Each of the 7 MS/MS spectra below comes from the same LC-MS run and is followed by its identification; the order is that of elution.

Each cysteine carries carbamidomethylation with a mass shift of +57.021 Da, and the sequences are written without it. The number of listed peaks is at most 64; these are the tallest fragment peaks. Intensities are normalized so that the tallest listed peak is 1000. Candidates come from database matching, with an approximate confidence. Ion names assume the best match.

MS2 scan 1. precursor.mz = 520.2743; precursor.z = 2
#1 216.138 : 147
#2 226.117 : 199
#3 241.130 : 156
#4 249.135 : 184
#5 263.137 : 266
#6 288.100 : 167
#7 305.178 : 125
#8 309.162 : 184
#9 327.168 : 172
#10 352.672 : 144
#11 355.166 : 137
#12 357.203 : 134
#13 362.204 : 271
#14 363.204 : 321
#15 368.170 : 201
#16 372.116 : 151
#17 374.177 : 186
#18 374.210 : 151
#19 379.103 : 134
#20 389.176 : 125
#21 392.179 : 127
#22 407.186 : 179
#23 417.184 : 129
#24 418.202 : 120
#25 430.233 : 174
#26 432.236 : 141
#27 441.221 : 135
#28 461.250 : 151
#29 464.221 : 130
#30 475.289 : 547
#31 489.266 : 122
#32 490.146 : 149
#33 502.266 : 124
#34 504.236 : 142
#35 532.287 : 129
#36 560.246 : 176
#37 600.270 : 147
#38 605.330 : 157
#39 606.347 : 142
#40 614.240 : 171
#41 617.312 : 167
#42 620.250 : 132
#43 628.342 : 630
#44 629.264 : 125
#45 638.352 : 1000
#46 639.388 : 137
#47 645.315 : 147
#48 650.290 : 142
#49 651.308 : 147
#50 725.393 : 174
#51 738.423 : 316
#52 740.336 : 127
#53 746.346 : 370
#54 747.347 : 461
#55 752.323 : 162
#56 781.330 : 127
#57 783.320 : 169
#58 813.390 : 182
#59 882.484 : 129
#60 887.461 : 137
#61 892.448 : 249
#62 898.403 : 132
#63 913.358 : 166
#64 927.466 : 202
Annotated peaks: 362.204 y(3) +SQK; 475.289 y(4) +L; 638.352 y(5) +Y; 432.236 y(8)-H2O++
Ranked matches: {"GTGSVYLSQK": "90%"}
Molecular formula: C45H74N12O16
Monoisotopic mass: 1038.5346 Da
Species: Schizosaccharomyces pombe
Residues whose order the peaks leave open: G1-V5, S8-K10

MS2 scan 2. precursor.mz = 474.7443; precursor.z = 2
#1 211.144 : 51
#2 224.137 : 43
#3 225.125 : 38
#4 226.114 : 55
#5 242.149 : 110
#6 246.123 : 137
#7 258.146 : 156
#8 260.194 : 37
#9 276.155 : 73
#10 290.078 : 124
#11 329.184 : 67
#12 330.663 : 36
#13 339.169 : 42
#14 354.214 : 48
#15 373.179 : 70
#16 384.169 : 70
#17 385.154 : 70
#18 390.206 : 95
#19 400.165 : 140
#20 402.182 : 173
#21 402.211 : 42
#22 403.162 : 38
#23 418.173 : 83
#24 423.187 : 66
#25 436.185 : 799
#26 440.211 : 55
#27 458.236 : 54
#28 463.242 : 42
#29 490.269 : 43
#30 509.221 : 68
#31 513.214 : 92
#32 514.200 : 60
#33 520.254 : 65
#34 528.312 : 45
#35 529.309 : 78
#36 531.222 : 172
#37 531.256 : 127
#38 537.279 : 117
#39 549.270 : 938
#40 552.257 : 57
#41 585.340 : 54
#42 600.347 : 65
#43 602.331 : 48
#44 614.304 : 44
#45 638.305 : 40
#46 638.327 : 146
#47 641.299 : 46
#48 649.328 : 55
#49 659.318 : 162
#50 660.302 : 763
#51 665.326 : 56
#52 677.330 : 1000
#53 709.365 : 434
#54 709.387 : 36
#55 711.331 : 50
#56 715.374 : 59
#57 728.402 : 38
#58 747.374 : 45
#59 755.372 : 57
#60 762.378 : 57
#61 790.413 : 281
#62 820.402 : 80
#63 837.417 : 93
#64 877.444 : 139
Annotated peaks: 276.155 y(2) +EK; 436.185 y(3) +C; 549.270 y(4) +L; 677.330 y(5) +Q; 339.169 y(5)++; 790.413 y(6) +I; 877.444 y(7) +S; 258.146 y(2)-H2O; 418.173 y(3)-H2O; 531.256 y(4)-H2O; 659.318 y(5)-H2O; 660.302 y(5)-NH3; 242.149 int IQ; 290.078 int CE; 329.184 int SIQ; 385.154 int LCE-H2O; 402.182 int QLC; 403.162 int LCE; 531.222 int QLCE
Ranked matches: {"ASIQLCEK": "99%"}
Molecular formula: C39H69N11O14S
Monoisotopic mass: 947.4746 Da
Species: Schizosaccharomyces pombe
Residues whose order the peaks leave open: E7-K8

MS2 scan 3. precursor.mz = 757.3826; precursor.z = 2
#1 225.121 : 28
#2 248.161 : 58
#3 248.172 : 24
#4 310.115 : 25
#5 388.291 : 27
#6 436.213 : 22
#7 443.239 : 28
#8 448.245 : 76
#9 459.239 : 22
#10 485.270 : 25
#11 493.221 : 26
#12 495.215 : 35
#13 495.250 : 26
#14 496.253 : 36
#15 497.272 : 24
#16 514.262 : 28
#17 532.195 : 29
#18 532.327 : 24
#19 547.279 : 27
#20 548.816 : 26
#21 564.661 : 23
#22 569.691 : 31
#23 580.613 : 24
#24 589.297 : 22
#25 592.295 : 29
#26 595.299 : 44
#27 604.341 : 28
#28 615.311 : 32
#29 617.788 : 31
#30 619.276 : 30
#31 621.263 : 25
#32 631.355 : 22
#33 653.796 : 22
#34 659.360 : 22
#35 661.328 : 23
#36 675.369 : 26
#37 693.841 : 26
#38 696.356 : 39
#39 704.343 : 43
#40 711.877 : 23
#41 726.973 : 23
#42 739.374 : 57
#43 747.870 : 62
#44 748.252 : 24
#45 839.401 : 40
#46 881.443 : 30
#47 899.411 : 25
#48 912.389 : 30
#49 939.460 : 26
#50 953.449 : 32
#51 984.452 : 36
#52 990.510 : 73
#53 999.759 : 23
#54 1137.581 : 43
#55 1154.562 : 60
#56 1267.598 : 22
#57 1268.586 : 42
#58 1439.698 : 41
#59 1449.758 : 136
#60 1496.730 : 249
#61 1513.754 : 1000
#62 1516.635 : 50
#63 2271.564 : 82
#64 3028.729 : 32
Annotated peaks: 248.161 y(2) +TK; 448.245 y(4) +AE; 675.369 y(6) +NL; 990.510 y(9) +ESV; 839.401 b(7); 953.449 b(8) +N; 1137.581 b(10) +LA; 1267.598 y(11)-NH3; 589.297 b(5)-CH4SO
Ranked matches: {"KTM(+15.99)FESVNLAETK": "90%"}
Molecular formula: C65H108N16O23S
Monoisotopic mass: 1512.7494 Da
Species: Schizosaccharomyces pombe
Residues whose order the peaks leave open: K1-F4, E5-V7, T12-K13

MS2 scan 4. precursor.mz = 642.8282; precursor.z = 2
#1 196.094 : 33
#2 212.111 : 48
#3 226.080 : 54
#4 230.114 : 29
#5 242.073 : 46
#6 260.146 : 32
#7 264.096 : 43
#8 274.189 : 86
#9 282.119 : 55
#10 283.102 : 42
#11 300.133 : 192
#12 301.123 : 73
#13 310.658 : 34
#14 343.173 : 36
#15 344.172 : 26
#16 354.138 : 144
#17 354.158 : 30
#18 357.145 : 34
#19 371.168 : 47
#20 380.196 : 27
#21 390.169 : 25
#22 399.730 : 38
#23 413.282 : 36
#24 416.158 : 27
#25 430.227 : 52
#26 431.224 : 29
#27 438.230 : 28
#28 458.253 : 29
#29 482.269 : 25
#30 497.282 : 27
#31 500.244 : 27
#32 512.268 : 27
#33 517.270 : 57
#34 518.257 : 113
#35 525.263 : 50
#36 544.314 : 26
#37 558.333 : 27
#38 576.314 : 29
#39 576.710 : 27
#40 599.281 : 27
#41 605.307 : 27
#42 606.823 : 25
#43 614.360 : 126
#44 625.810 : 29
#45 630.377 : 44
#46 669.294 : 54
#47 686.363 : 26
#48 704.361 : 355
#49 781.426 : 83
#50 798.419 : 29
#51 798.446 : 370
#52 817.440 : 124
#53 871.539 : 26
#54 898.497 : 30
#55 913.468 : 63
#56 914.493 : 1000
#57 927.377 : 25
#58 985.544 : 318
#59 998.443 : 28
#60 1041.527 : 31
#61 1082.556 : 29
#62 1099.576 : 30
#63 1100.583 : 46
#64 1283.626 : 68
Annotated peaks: 274.189 y(2) +VR; 518.257 y(4) +ED; 704.361 y(6) +SV; 817.440 y(7) +I; 914.493 y(8) +P; 985.544 y(9) +A; 1099.576 y(10) +N; 300.133 b(3) +GQN; 371.168 b(4) +A; 500.244 y(4)-H2O; 344.172 y(6)-NH3++; 1082.556 y(10)-NH3; 605.307 y(11)-H2O++; 282.119 b(3)-H2O; 283.102 b(3)-NH3; 354.138 b(4)-NH3; 343.173 a(4)
Ranked matches: {"GQNAPISVEDVR": "99%"}
Molecular formula: C53H89N17O20
Monoisotopic mass: 1283.6470 Da
Species: Schizosaccharomyces pombe
Residues whose order the peaks leave open: G1-Q2, S7-V8, E9-D10, V11-R12

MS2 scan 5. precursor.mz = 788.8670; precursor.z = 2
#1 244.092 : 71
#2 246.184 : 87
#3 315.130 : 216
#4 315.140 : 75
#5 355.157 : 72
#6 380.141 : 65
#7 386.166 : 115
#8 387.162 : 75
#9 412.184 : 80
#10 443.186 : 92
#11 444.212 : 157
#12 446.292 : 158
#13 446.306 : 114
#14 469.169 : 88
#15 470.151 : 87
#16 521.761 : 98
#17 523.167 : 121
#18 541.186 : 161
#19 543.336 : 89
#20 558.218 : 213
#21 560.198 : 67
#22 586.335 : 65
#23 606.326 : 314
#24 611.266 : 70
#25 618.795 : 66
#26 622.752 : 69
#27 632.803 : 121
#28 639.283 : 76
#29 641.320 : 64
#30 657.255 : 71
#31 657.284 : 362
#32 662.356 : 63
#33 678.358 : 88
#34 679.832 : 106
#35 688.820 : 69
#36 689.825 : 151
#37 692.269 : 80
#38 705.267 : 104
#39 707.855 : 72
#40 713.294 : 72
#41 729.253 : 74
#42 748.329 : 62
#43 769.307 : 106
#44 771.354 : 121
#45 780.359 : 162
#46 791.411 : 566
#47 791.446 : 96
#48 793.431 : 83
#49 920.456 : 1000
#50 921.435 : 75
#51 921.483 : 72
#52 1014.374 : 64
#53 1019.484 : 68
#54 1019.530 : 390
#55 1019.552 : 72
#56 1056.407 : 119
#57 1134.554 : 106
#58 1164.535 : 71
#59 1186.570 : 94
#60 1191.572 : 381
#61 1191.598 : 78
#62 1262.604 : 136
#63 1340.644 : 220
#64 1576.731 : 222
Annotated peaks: 246.184 y(2) +VK; 446.292 y(4) +SL; 606.326 y(5) +C; 791.411 y(7) +NA; 920.456 y(8) +E; 1019.530 y(9) +V; 1134.554 y(10) +D; 1191.572 y(11) +G; 1262.604 y(12) +A; 688.820 y(13)++ +N; 315.130 b(3) +AEN; 386.166 b(4) +A; 443.186 b(5) +G; 558.218 b(6) +D; 657.284 b(7) +V; 679.832 y(13)-H2O++; 541.186 b(6)-NH3; 639.283 b(7)-H2O; 769.307 b(8)-NH3; 780.359 parent-NH3++; 1576.731 parent; 244.092 int EN
Ranked matches: {"AENAGDVENACSLVK": "99%"}
Molecular formula: C63H105N19O26S
Monoisotopic mass: 1575.7199 Da
Species: Schizosaccharomyces pombe
Residues whose order the peaks leave open: A1-E2, N9-A10, S12-L13, V14-K15

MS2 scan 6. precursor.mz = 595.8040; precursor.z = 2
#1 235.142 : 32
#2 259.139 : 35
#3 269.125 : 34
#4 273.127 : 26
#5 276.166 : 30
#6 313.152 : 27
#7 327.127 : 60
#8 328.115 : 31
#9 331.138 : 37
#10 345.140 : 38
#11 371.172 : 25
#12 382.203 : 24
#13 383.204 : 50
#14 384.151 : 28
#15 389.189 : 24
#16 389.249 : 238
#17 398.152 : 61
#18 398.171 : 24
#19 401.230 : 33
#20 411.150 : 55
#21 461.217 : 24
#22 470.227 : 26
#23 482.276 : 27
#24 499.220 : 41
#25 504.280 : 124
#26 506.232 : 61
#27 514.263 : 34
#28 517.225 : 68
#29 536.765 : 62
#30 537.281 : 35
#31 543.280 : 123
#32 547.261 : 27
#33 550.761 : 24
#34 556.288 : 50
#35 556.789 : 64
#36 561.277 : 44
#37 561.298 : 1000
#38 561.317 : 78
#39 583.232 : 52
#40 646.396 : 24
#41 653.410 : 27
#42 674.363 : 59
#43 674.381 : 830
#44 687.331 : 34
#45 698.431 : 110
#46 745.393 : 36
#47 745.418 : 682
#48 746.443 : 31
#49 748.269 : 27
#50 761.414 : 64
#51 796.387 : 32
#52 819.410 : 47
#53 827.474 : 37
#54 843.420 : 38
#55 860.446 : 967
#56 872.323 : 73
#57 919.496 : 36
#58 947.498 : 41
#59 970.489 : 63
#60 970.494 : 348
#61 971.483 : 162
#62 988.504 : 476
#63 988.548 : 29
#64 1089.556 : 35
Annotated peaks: 276.166 y(2) +TR; 389.249 y(3) +L; 504.280 y(4) +D; 561.298 y(5) +G; 674.381 y(6) +L; 745.418 y(7) +A; 860.446 y(8) +D; 988.504 y(9) +Q; 1089.556 y(10) +T; 517.225 b(5); 687.331 b(7) +LG; 259.139 y(2)-NH3; 843.420 y(8)-NH3; 970.494 y(9)-H2O; 971.483 y(9)-NH3; 536.765 y(10)-NH3++; 313.152 b(3)-H2O; 327.127 int TQD-H2O; 345.140 int TQD
Ranked matches: {"TTQDALGDLTR": "99%"}
Molecular formula: C48H83N15O20
Monoisotopic mass: 1189.5939 Da
Species: Schizosaccharomyces pombe
Residues whose order the peaks leave open: T10-R11

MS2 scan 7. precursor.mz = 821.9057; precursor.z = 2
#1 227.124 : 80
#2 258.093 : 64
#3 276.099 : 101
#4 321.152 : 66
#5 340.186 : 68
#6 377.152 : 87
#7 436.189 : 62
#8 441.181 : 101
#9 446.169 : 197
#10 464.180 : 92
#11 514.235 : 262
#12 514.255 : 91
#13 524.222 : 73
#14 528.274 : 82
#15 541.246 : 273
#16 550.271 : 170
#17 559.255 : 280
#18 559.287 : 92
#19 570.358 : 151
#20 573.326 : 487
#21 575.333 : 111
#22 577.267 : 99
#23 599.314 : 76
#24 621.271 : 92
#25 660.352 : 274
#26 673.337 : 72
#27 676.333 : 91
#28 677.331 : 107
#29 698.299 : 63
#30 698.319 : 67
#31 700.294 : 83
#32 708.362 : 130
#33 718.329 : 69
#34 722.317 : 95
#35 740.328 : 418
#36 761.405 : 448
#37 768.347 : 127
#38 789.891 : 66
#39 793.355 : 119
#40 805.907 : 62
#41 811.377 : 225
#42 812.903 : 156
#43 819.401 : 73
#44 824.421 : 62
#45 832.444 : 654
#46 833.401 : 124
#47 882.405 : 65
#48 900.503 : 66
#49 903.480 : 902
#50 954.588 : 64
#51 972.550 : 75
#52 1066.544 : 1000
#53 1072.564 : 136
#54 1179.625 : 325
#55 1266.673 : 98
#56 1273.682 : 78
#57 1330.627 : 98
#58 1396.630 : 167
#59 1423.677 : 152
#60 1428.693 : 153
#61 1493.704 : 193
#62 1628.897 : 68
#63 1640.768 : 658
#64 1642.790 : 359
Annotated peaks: 573.326 y(5); 660.352 y(6) +S; 761.405 y(7) +T; 832.444 y(8) +A; 903.480 y(9) +A; 1066.544 y(10) +Y; 1179.625 y(11) +L; 1266.673 y(12) +S; 276.099 b(3) +GAM(+15.99); 377.152 b(4) +T; 464.180 b(5) +S; 577.267 b(6) +L; 740.328 b(7) +Y; 811.377 b(8) +A; 882.405 b(9) +A; 258.093 b(3)-H2O; 446.169 b(5)-H2O; 559.255 b(6)-H2O; 676.333 b(7)-CH4SO; 722.317 b(7)-H2O; 793.355 b(8)-H2O; 436.189 a(5); 812.903 parent-H2O++; 340.186 int PEI
Ranked matches: {"GAM(+15.99)TSLYAATSPEISK": "99%"}
Molecular formula: C70H115N17O26S
Monoisotopic mass: 1641.7920 Da
Species: Schizosaccharomyces pombe
Residues whose order the peaks leave open: G1-M3, P12-K16

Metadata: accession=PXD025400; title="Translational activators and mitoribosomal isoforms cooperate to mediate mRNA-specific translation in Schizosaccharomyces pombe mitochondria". Source organism: Schizosaccharomyces pombe 927. Anti-cMyc immunoprecipitation from mitochondria (Mg2+), short SDS-PAGE migration, Coomassie staining, in-gel trypsin digestion; nanoElute C18 Aurora column 100 min gradient, timsTOF Pro PASEF DDA, m/z 100-1700. Recorded for this sample: material: mitochondria; extract: anti-cMyc immunoprecipitate. Protein digestion was performed with trypsin. MS used: timsTOF Pro.